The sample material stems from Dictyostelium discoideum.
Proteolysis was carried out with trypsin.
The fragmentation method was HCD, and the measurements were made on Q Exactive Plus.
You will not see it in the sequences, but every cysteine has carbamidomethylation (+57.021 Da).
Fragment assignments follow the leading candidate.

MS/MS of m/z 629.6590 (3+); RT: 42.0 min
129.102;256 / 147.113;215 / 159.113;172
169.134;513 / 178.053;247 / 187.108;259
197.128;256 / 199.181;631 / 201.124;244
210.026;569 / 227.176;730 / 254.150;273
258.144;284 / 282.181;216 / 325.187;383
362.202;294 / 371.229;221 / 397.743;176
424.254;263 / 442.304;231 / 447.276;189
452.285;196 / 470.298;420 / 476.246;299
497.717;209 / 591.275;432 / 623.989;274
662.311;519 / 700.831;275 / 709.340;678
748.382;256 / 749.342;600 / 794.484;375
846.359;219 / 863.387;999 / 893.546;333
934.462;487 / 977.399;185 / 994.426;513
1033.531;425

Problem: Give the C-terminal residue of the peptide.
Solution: Lysine, symbol K.

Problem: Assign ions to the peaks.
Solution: y1 at 147.113, y4 at 362.202, y5 at 476.246, y6 at 591.275, y7 at 662.311, y8 at 749.342, y9 at 863.387, y10 at 994.426, y10++ at 497.717, y15++ at 709.340, b2 at 187.108, b5 at 470.298, b9 at 794.484, b10 at 893.546, y1-H2O at 129.102, y2-NH3 at 201.124, y3-NH3 at 258.144, y9-NH3 at 846.359, y10-NH3 at 977.399, y15-NH3++ at 700.831, b3-H2O at 282.181, b5-H2O at 452.285, a2 at 159.113, a5 at 442.304, prec-NH3+++ at 623.989, int PV-CO at 169.134, int PV at 197.128, int PVG at 254.150, int PVGA at 325.187, int SLGL at 371.229, int PVGAV at 424.254

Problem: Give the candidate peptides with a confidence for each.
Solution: VSLGLPVGAVMNSADNSGAK
ID confidence: almost certain, 99%

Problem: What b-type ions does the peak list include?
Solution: b2, b5, b9 and b10.

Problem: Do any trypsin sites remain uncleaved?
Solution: No missed sites.